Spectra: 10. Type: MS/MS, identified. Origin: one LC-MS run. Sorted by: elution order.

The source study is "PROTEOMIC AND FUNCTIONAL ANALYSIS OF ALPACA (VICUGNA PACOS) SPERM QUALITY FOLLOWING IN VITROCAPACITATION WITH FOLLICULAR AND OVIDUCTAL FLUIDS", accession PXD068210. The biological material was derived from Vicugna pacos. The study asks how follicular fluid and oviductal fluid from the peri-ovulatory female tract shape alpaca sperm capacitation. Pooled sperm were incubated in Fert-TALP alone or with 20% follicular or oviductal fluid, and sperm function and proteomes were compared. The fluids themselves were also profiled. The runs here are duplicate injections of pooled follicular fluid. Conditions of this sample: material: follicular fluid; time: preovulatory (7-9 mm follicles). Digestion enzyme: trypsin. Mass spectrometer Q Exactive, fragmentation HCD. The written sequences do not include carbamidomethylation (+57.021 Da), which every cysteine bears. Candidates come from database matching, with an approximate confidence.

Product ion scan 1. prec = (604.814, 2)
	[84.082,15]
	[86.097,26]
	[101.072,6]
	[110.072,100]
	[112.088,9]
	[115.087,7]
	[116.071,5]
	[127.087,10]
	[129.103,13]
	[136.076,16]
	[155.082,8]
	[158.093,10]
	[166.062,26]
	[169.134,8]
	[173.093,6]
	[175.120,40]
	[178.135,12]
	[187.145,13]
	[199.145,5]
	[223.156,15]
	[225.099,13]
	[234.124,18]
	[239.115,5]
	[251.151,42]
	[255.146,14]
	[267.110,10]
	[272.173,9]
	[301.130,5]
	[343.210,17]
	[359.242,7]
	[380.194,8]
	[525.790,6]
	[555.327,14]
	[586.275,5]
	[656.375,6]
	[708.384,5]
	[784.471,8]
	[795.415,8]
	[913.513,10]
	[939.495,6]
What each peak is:
mz,ion
175.120,y1
272.173,y2
343.210,y3
708.384,y6
795.415,y7
158.093,y1-NH3
255.146,y2-NH3
223.156,internal-HI-CO
225.099,internal-HS
251.151,internal-HI
301.130,internal-YH
86.097,Imm-L/I
110.072,Imm-H
112.088,Imm-R-NH3
136.076,Imm-Y
First choice: IYHSHIDAPR (probable) or IHYSHIDAPR (outside chance)
These differ by one swap of neighbours.
Residues whose order the peaks leave open: I1-H3, H5-D7

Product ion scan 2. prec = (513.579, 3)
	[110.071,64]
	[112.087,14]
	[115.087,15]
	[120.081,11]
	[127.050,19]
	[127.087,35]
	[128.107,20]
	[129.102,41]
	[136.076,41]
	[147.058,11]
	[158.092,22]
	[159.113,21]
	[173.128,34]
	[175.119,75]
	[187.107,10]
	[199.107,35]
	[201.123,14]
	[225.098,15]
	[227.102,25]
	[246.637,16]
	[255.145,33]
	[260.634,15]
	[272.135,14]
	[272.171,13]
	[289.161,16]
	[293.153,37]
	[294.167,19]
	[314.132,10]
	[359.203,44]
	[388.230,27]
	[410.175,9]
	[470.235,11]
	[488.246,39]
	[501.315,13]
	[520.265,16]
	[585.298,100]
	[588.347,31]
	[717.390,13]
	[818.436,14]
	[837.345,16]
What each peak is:
mz,ion
175.119,y1
272.171,y2
359.203,y3
488.246,y4
585.298,y5
293.153,y5 2+
158.092,y1-NH3
255.145,y2-NH3
470.235,y4-H2O
837.345,b10-H2O
159.113,internal-SV-CO
187.107,internal-SV
199.107,internal-PE-CO
225.098,internal-SH
227.102,internal-PE
314.132,internal-PES
110.071,Imm-H
112.087,Imm-R-NH3
First choice: GDSVSHGAGSVPESPR (probable)
Residues whose order the peaks leave open: G1-V11

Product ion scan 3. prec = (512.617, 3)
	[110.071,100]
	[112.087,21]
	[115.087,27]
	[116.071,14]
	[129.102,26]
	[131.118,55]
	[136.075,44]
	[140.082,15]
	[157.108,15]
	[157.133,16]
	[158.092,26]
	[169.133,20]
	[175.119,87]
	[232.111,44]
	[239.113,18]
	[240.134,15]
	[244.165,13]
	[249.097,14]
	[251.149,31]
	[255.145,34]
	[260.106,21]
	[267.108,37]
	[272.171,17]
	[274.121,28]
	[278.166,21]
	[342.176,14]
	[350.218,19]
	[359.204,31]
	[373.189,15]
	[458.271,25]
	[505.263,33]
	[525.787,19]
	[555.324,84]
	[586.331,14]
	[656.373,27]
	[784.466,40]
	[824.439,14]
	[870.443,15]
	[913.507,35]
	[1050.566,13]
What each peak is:
mz,ion
175.119,y1
272.171,y2
359.204,y3
458.271,y4
555.324,y5
278.166,y5 2+
656.373,y6
784.466,y7
913.507,y8
1050.566,y9
525.787,y9 2+
274.121,b2
373.189,b3
157.108,y1-H2O
158.092,y1-NH3
255.145,y2-NH3
342.176,y3-NH3
232.111,internal-CV-CO
239.113,internal-HE-CO
249.097,internal-HE-H2O
251.149,internal-LH
260.106,internal-CV
267.108,internal-HE
350.218,internal-VLH
110.071,Imm-H
112.087,Imm-R-NH3
First choice: LCVLHEKTPVSPR (secure)
Residues whose order the peaks leave open: L1-C2

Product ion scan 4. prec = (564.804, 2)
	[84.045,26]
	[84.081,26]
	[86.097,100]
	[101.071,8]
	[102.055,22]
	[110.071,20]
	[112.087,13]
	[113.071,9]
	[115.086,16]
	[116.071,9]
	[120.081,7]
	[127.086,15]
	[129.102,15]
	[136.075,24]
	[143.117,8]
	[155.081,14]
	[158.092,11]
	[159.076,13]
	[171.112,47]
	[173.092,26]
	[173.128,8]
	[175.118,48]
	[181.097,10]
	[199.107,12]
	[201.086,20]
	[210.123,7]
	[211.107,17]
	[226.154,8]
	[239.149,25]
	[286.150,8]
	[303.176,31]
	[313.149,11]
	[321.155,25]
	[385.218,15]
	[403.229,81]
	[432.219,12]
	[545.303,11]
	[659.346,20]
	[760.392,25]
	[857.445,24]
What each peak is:
mz,ion
175.118,y1
303.176,y2
432.219,y3
545.303,y4
659.346,y5
760.392,y6
857.445,y7
171.112,b2
158.092,y1-NH3
286.150,y2-NH3
143.117,a2
159.076,internal-GT
181.097,internal-TP-H2O
199.107,internal-TP
313.149,internal-PTN
84.045,Imm-E-H2O
86.097,Imm-L/I
101.071,Imm-Q
102.055,Imm-E
112.087,Imm-R-NH3
First choice: IGTPTNLEQR (secure)
Residues whose order the peaks leave open: I1-G2

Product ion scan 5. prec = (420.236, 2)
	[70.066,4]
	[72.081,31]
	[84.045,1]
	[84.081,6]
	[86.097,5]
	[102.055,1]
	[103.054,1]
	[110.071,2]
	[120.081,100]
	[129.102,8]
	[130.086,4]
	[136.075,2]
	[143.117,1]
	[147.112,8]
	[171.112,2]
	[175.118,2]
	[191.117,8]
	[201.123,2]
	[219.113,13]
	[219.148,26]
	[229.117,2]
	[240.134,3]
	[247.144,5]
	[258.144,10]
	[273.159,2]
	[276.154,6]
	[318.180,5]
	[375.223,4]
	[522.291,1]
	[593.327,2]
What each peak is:
mz,ion
147.112,y1
276.154,y2
375.223,y3
522.291,y4
593.327,y5
247.144,b2
318.180,b3
129.102,y1-H2O
130.086,y1-NH3
258.144,y2-H2O
219.148,a2
143.117,internal-VA-CO
171.112,internal-VA
191.117,internal-AF-CO
201.123,internal-VE-CO
219.113,internal-AF
229.117,internal-VE
72.081,Imm-V
84.045,Imm-E-H2O
84.081,Imm-K-NH3
102.055,Imm-E
120.081,Imm-F
First choice: FVAFVEK (secure)
Residues whose order the peaks leave open: F1-V2

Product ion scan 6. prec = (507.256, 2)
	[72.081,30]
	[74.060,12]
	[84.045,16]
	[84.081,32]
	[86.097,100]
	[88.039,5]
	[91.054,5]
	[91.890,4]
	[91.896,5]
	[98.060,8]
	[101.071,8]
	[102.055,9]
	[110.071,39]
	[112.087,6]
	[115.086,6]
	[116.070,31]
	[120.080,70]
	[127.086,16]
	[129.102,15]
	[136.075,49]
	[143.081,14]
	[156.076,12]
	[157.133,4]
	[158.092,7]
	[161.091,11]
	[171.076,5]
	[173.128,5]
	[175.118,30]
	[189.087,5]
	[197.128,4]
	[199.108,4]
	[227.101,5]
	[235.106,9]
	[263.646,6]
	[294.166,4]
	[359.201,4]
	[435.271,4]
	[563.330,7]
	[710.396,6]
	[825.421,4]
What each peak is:
mz,ion
175.118,y1
435.271,y3
563.330,y4
710.396,y5
825.421,y6
189.087,b2
158.092,y1-NH3
171.076,b2-H2O
161.091,a2
74.060,Imm-T
84.045,Imm-Q-NH3
86.097,Imm-L/I
88.039,Imm-D
101.071,Imm-Q
112.087,Imm-R-NH3
120.080,Imm-F
First choice: STDFQLFR (secure)
Residues whose order the peaks leave open: S1-T2, L6-F7

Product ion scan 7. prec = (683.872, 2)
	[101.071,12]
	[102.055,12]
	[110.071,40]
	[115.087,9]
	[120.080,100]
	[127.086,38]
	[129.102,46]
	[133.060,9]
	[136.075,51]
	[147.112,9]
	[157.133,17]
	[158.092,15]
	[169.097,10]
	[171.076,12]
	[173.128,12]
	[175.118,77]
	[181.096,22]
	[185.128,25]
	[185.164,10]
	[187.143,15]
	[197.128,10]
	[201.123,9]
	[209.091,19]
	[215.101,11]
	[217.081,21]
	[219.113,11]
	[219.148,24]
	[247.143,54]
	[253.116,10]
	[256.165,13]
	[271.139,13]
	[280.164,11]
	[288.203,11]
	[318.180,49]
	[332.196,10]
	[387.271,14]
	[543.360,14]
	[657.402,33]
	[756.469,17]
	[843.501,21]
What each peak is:
mz,ion
175.118,y1
288.203,y2
387.271,y3
543.360,y5
657.402,y6
756.469,y7
843.501,y8
209.091,b2
158.092,y1-NH3
181.096,a2
280.164,a3
256.165,internal-GVV
271.139,internal-VNG
101.071,Imm-Q
First choice: [Gln->pyro-Glu]-QPVDTSVNGVVIR (secure)
Residues whose order the peaks leave open: Q1-P2, V3-T5, G9-V10

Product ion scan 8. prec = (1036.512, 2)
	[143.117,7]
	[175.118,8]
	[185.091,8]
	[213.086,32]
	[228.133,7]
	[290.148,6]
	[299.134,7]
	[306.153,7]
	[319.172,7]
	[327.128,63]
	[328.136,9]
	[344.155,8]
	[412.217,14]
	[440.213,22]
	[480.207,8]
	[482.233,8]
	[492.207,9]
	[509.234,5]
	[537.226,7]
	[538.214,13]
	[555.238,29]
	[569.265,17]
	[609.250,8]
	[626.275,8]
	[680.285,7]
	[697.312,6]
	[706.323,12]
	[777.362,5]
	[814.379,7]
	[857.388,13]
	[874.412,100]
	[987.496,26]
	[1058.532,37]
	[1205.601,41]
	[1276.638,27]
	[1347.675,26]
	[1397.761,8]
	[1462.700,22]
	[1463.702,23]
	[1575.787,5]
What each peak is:
mz,ion
175.118,y1
319.172,y3
482.233,y4
569.265,y5
706.323,y6
777.362,y7
874.412,y8
987.496,y9
1058.532,y10
1205.601,y11
1276.638,y12
1347.675,y13
1462.700,y14
1575.787,y15
857.388,y8-NH3
480.207,b5-NH3
143.117,a2
185.091,internal-PD-CO
213.086,internal-PD
228.133,internal-NL
290.148,internal-AAF
306.153,internal-PAH
327.128,internal-PDN
440.213,internal-IPDN
555.238,internal-PDNLD
626.275,internal-PDNLDA
1463.702,y14 M+1
First choice: GIPDNLDAAFALPAHSYSGR (secure)
Residues whose order the peaks leave open: G1-N5, S18-G19

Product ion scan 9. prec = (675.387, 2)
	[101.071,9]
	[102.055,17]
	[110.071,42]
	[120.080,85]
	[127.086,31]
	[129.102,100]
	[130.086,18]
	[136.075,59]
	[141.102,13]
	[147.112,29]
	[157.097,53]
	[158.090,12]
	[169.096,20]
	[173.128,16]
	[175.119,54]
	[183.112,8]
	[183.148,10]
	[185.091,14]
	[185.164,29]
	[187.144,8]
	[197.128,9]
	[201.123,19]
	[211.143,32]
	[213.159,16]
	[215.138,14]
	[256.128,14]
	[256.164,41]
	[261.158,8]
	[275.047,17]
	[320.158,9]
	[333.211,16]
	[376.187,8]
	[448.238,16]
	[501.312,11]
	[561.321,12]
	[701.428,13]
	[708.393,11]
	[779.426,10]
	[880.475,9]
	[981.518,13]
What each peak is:
mz,ion
147.112,y1
333.211,y3
448.238,y4
561.321,y5
708.393,y6
779.426,y7
880.475,y8
981.518,y9
157.097,b2
256.164,b3
130.086,y1-NH3
129.102,a2
185.164,internal-VL-CO
187.144,internal-LT-CO
197.128,internal-LT-H2O
213.159,internal-VL
215.138,internal-LT
261.158,internal-FL
320.158,internal-TAF
376.187,internal-FLD
120.080,Imm-F
First choice: GVVLTTAFLDSVK (secure)
Residues whose order the peaks leave open: G1-V2, S11-V12

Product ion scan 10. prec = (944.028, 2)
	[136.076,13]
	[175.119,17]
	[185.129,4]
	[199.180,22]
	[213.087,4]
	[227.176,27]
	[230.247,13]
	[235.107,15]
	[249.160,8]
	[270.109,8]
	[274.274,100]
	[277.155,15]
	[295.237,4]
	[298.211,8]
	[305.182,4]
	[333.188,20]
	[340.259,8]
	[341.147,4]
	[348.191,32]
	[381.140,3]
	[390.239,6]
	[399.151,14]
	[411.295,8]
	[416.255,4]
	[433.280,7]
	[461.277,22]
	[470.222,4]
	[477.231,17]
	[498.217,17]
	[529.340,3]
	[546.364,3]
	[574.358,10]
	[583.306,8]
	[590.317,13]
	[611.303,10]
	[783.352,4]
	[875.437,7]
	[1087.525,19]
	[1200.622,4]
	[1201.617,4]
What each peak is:
mz,ion
305.182,y3
477.231,y5
590.317,y6
875.437,y9
1087.525,y11
1200.622,y12
227.176,b2
340.259,b3
574.358,b5
199.180,a2
546.364,a5
270.109,internal-PDG
298.211,internal-AIL
348.191,internal-IYA
390.239,internal-LIY
399.151,internal-PDGE
461.277,internal-LIYA
498.217,internal-PDGEV
611.303,internal-PDGEVI
136.076,Imm-Y
1201.617,y12 M+1
First choice: LLIYAILPDGEVIGDSAK (secure)
Residues whose order the peaks leave open: Y4-A5, P8-D9, G10-V12, G14-D15, S16-K18